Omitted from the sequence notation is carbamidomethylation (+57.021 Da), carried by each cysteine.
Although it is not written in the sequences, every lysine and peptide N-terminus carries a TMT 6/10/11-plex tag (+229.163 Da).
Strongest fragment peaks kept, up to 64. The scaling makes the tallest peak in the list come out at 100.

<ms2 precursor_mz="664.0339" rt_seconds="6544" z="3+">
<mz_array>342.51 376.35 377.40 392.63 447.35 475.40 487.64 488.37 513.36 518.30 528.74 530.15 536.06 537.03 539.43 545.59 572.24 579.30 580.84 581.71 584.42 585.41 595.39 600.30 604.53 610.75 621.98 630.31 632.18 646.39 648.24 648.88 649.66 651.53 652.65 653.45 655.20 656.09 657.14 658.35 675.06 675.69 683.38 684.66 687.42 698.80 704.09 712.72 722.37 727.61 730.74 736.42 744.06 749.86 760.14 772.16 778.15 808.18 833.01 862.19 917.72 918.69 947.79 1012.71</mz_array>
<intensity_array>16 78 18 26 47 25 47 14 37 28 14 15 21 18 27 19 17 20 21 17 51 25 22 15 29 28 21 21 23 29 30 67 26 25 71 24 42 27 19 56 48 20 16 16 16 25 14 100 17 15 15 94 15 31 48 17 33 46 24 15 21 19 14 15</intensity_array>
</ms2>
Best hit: QQFNNLDAFVAHK, highly likely
Formula: C85[13C]8H142N22[15N]2O24
Precursor error: -2.0 ppm
Bonds covered: 7 of 12
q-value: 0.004
Protein's organism: Homo sapiens
Peak labels: 376.35 y1+; 513.36 y2+; 584.42 y3+; 683.38 y4+; 342.51 y4++; 487.64 b6++; 545.59 b7++; 580.84 b8++; 704.09 b10++; 808.18 b12++; 658.35 precursor-H2O+++; 377.40 y1+ 13C; 585.41 y3+ 13C

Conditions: The analysed material came from Homo sapiens. Digestion of the proteins employed trypsin. Which instrument and fragmentation? Orbitrap Fusion Lumos and CID. Fragment tolerance: 0.5 m/z.